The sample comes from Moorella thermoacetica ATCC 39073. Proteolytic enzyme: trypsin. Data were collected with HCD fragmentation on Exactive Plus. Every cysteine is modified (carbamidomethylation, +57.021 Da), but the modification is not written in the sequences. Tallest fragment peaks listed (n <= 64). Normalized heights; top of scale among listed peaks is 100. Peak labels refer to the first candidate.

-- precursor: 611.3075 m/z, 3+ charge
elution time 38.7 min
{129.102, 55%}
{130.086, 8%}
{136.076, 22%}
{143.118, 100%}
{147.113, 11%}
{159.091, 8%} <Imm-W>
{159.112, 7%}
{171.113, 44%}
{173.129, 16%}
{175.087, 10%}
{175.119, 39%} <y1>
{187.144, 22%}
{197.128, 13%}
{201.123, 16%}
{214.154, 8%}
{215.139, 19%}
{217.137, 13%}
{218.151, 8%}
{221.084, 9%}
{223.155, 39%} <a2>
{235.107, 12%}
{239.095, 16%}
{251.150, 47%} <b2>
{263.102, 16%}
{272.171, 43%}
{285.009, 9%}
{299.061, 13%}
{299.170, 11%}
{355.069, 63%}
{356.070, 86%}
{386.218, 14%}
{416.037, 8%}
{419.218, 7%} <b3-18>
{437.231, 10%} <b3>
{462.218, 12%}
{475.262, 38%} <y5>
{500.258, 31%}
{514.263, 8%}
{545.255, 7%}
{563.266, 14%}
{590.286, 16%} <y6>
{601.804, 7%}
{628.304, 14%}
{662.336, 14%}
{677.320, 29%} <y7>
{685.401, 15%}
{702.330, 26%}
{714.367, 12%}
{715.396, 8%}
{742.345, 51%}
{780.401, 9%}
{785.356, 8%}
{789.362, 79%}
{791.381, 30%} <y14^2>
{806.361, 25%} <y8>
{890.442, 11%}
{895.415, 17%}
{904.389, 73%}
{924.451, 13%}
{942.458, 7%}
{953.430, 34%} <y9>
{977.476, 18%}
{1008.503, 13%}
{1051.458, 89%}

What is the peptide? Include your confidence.
1. HLWVNTKFESDGATAR | 99%
Probable second peptide in the scan: RLEDNNLSVEVTDEAK, charge 3, m/z 611.31; its peaks: y1 (147.113); y2 (218.151); y4 (462.218); b4 (514.263); y5 (563.266); b5 (628.304); y6 (662.336); b6 (742.345); y8 (890.442); b8 (942.458); y9 (977.476)